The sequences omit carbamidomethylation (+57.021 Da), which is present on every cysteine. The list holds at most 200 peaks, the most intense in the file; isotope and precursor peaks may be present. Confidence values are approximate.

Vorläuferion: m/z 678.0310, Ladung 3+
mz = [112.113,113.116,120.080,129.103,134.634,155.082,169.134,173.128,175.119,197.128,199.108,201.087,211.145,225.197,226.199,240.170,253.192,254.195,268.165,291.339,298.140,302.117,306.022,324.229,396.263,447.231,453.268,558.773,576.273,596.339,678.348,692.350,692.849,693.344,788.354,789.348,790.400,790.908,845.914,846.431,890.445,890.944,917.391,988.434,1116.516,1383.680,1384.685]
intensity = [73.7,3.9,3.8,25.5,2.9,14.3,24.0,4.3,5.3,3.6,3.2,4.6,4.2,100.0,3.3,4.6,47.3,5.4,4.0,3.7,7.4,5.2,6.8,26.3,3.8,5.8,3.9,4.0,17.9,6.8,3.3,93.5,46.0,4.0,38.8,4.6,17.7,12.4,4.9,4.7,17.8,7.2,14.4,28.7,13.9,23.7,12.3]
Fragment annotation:
175.119	y1
447.231	y4
576.273	y5
788.354	y7
917.391	y8
988.434	y9
1116.516	y10
558.773	y10^2+
1383.680	y13
692.350	y13^2+
790.400	y15^2+
890.445	y17^2+
253.192	b2
324.229	b3
453.268	b4
845.914	y16-H2O^2+
846.431	y16-NH3^2+
112.113	a1
225.197	a2
155.082	int(PG)
169.134	int(PV-CO)
197.128	int(PV)
201.087	int(AE)
268.165	int(PGI)
298.140	int(AEP)
396.263	int(PGIK)
596.339	int(PGIKAE)
113.116	a1 M+1
226.199	a2 M+1
254.195	b2 M+1
692.849	y13^2+ M+1
790.908	y15^2+ M+1
890.944	y17^2+ M+1
1384.685	y13 M+1
Candidate peptides:
- [Delta:H(2)C(2)]-LLAEPVPGIKAEPDESNAR - 0.80

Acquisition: The material is from Homo sapiens. Conditions of this sample: run type: fraction series; material: kidney cortex biopsy, pooled; fraction: gel slice 22. Enzyme used for proteolysis: trypsin. The mass spectrometer was Q Exactive HF.